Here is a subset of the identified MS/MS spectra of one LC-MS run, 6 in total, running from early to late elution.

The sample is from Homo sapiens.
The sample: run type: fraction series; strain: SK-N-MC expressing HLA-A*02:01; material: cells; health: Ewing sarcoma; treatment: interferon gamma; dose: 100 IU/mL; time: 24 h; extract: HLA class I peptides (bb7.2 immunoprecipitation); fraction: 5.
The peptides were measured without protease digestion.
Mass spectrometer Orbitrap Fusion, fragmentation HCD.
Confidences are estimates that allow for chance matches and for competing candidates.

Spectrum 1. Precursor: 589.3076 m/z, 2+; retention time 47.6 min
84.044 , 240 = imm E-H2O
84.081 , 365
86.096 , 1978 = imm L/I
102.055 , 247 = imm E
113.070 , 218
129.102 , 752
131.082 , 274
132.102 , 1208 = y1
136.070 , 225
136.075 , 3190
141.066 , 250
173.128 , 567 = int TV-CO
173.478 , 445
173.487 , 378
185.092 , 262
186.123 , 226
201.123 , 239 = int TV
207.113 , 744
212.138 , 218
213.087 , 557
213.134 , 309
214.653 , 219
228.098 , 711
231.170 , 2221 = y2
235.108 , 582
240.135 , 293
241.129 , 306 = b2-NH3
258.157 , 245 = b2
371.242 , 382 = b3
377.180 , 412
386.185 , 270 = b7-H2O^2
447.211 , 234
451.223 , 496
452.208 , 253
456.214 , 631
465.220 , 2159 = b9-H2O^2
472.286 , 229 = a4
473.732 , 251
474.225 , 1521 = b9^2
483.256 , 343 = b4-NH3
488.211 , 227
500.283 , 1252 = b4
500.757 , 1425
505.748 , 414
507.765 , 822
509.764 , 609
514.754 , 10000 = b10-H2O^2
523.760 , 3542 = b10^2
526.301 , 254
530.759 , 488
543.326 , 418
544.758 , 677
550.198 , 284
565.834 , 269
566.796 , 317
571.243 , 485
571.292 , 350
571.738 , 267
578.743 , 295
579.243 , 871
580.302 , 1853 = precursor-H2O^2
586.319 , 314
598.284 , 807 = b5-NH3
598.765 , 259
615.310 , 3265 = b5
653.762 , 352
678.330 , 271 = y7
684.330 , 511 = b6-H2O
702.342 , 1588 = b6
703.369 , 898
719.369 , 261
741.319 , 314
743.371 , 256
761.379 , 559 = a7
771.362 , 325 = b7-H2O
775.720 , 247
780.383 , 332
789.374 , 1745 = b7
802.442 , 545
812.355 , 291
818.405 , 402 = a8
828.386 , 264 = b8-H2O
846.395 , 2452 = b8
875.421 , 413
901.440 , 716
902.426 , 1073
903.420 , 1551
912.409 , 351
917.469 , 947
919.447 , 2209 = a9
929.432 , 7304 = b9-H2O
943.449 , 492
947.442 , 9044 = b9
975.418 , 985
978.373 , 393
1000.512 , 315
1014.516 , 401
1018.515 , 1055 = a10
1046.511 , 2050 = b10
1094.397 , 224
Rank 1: RTLEDSSGTVL
Match confidence: firm, 99%

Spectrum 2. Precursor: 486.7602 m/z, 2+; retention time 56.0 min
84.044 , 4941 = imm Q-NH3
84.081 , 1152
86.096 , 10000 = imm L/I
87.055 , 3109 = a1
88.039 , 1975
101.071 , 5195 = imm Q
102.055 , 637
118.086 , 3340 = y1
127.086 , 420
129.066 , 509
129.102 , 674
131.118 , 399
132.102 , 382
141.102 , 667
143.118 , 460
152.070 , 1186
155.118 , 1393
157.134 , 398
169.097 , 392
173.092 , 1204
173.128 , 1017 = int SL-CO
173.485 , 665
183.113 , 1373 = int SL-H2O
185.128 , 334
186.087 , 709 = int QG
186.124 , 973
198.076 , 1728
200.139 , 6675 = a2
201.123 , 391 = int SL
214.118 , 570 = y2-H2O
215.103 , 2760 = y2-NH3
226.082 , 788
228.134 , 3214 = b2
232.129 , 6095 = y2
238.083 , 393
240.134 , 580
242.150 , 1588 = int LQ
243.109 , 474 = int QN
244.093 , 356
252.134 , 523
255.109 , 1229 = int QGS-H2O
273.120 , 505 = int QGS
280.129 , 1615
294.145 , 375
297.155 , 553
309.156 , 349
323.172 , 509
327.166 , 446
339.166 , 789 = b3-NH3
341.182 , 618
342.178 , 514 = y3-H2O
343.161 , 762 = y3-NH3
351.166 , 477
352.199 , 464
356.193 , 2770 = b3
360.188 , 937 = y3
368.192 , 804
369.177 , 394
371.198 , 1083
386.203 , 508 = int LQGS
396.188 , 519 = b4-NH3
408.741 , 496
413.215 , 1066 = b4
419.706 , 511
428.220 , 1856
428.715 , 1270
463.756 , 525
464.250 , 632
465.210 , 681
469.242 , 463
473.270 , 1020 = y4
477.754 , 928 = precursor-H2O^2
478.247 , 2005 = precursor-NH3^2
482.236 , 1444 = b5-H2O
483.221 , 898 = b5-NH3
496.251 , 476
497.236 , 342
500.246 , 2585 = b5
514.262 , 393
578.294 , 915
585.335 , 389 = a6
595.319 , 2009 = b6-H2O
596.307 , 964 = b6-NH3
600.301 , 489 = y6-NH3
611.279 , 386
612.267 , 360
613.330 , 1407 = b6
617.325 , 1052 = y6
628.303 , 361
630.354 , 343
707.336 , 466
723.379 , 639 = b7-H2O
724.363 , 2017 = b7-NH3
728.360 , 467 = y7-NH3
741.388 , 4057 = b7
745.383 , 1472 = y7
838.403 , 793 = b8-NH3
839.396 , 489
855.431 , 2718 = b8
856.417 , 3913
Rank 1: NLQGSLQNV
Match confidence: firm, 99%

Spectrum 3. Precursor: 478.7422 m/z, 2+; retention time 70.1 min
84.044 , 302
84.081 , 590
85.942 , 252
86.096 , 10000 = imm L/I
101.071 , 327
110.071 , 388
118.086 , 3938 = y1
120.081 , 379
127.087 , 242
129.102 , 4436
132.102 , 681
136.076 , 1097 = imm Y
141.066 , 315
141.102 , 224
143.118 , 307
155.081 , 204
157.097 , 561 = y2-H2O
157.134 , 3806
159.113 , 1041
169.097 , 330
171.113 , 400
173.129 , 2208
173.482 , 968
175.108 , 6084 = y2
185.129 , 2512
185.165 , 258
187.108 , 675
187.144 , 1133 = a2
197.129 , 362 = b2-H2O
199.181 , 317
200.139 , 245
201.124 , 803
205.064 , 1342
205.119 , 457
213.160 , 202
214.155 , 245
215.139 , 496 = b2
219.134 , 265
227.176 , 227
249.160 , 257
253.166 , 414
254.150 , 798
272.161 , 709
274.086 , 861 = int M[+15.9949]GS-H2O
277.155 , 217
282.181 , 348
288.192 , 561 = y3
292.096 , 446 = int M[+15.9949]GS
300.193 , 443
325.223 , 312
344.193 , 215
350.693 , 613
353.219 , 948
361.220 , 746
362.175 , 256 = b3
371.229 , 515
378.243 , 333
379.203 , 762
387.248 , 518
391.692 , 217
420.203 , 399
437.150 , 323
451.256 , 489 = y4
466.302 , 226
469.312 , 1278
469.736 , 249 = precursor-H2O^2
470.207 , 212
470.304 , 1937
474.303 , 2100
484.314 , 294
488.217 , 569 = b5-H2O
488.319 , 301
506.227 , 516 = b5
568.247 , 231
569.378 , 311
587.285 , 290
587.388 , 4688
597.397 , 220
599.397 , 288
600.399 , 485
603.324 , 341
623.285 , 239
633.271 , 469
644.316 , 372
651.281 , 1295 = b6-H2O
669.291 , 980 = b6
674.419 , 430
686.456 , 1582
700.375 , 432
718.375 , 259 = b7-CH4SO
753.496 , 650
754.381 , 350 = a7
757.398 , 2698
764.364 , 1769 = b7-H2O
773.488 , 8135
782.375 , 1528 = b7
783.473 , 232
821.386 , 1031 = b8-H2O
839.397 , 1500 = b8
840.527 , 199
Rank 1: TIM[+15.9949]GSYLGV
Match confidence: firm, 99%
Probable second peptide in the scan: ALSVILRSV, 2+, precursor 479.31. Ions: 185.13 [b2], 205.12 [y2], 272.16 [b3], 361.22 [y3], 371.23 [b4], 474.30 [y4], 484.31 [b5], 587.39 [y5], 597.40 [b6], 686.46 [y6], 753.50 [b7], 773.49 [y7], 840.53 [b8]

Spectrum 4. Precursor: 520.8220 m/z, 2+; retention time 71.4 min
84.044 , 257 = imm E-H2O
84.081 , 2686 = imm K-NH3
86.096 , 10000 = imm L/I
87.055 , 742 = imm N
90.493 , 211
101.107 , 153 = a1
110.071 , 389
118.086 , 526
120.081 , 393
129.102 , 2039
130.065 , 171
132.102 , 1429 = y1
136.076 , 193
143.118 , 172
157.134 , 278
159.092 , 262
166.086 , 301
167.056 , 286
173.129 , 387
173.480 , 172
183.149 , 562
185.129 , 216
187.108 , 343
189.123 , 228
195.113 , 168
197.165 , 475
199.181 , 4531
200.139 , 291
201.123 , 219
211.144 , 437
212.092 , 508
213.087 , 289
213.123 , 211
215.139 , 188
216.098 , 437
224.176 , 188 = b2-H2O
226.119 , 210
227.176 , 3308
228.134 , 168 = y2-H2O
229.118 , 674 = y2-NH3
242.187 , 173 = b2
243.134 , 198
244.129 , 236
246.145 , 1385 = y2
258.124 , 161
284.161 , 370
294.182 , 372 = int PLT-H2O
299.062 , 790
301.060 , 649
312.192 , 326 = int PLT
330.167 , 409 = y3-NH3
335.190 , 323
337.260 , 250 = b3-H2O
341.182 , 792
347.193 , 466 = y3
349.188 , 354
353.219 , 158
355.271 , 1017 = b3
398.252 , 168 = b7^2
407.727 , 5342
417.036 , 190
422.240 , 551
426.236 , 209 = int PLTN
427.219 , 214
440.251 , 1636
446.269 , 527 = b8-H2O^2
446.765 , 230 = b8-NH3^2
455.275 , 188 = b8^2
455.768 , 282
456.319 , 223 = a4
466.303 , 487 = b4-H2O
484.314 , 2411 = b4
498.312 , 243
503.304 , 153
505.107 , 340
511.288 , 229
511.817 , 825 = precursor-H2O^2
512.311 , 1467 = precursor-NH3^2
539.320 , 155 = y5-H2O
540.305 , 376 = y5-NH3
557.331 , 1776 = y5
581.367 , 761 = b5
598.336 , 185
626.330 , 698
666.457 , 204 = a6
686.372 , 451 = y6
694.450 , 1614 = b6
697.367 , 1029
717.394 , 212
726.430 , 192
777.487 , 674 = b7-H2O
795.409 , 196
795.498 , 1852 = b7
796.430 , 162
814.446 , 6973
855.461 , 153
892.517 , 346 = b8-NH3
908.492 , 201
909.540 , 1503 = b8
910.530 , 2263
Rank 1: KLIEPLTNL
Match confidence: firm, 99%

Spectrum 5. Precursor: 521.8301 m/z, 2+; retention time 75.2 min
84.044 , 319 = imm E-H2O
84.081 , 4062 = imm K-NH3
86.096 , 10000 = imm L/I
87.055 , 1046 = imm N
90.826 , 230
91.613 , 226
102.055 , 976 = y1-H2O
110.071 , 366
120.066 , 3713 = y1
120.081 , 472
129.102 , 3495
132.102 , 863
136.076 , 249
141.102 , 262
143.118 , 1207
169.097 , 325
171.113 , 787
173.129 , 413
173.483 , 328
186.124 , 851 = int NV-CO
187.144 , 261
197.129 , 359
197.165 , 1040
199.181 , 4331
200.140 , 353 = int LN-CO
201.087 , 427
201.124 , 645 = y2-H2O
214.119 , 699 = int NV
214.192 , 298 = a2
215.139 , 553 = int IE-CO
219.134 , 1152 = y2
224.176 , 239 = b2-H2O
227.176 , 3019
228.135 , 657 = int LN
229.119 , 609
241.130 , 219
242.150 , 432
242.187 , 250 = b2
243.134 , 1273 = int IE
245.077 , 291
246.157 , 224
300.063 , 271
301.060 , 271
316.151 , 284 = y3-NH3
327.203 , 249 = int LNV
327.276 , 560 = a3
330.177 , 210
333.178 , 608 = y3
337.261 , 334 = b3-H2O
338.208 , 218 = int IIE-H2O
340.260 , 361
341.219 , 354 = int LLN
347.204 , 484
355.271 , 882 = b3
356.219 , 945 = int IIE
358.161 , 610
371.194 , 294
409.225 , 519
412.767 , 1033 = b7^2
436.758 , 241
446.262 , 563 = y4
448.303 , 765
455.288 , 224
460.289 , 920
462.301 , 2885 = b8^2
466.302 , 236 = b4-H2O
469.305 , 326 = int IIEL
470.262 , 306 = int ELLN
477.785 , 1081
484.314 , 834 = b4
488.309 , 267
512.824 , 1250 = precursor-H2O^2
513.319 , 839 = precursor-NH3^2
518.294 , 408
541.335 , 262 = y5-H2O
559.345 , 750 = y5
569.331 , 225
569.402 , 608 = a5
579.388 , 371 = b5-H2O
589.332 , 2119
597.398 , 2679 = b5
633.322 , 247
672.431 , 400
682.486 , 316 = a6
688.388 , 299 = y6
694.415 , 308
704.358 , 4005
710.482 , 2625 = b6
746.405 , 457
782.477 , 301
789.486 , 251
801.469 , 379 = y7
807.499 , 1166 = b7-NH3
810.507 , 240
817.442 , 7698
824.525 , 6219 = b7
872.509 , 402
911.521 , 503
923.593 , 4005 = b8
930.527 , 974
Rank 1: KIIELLNVT
Match confidence: firm, 99%
Probable second peptide in the scan: LLLDEITRA, 2+, precursor 522.31. Ions: 227.18 [b2], 246.16 [y2], 340.26 [b3], 347.20 [y3], 455.29 [b4], 460.29 [y4], 589.33 [y5], 704.36 [y6], 817.44 [y7], 930.53 [y8]

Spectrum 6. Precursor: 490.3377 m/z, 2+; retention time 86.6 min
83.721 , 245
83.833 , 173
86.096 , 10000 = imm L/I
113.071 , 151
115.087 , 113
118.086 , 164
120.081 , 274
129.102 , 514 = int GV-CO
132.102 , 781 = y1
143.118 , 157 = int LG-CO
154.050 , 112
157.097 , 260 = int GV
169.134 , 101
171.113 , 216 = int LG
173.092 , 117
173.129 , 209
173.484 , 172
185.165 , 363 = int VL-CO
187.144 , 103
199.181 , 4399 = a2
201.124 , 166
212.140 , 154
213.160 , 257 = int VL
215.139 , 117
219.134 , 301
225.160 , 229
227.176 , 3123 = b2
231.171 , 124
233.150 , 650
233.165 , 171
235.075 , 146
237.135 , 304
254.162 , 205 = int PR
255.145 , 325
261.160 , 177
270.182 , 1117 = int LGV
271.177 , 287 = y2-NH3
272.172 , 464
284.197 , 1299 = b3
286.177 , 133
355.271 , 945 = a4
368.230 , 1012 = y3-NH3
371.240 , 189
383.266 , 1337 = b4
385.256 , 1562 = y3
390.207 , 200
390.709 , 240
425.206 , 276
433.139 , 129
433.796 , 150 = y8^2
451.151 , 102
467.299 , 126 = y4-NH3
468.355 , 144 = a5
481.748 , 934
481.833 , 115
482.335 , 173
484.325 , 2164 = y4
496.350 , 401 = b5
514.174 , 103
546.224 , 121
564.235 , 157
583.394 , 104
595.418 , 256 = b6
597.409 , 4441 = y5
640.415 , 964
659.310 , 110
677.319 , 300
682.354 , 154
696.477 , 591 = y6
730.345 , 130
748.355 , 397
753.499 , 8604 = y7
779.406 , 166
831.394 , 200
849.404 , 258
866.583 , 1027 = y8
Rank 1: ILGVLVPRL
Match confidence: firm, 99%